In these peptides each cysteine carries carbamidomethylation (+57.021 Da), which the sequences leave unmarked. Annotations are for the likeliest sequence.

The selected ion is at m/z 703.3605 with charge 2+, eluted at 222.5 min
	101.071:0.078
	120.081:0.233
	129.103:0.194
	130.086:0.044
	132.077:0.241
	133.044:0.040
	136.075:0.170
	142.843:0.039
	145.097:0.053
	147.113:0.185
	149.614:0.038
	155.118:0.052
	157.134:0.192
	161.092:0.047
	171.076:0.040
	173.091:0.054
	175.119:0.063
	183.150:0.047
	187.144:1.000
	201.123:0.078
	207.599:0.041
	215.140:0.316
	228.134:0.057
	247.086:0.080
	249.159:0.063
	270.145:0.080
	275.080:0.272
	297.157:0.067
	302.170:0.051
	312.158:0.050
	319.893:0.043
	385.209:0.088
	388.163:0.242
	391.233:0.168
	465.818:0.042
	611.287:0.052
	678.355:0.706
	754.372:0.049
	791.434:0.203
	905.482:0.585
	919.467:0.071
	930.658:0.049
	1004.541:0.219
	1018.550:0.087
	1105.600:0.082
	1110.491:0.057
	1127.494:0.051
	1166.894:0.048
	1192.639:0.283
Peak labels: 147.113 -> y1; 391.233 -> y3; 678.355 -> y6; 791.434 -> y7; 1018.550 -> y9; 275.080 -> b2; 388.163 -> b3; 129.103 -> y1-H2O; 130.086 -> y1-NH3; 247.086 -> a2; 270.145 -> ATP internal; 101.071 -> immonium Q; 120.081 -> immonium F; 133.044 -> immonium C(cam)
Proposed peptide: NCIVQIDATPFK
Confidence: 99%
Chemical formula: C62H100N16O19S | Monoisotopic mass: 1404.7071 Da | Mass error: -0.5 ppm | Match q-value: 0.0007 | Protein: 40S ribosomal protein S8 (TRIADDRAFT_32098, B3SA16) | Residues the ladder does not order: N1-C2, V4-Q5, D7-T9, P10-F11

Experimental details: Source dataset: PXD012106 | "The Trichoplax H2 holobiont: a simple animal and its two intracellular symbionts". This one is from Trichoplax sp. H2. Experimental condition: material: whole animals. Protease used: trypsin. These are HCD spectra acquired on Q Exactive.